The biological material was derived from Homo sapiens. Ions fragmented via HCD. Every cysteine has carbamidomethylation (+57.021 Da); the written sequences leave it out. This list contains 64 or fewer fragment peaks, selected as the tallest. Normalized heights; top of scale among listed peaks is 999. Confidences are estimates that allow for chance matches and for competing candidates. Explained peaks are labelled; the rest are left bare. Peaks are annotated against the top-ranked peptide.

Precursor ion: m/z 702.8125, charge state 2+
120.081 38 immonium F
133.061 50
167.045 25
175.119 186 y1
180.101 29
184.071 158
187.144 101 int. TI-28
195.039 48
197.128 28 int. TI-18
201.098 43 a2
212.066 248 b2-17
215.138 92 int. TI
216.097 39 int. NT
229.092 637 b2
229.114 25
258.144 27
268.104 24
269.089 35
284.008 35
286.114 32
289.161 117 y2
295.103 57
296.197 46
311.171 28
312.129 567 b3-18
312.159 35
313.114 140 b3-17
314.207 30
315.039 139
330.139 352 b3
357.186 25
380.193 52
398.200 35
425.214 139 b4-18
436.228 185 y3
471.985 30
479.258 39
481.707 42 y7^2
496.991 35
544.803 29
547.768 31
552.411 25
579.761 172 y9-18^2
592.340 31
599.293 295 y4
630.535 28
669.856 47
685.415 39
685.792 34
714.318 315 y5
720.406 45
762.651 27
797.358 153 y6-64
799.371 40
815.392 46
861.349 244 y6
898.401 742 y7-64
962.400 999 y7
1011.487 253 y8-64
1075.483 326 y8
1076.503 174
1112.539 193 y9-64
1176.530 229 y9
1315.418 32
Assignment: NNTITM[Oxidation]DYFNR
Posterior probability: 0.99
Formula: C59H89N17O21S; Calculated mass: 1403.6140 Da; Precursor error: -2.5 ppm; Intensity explained: 80%; Bonds covered: 9 of 10; Taxon: Homo sapiens; Residues the ladder does not order: none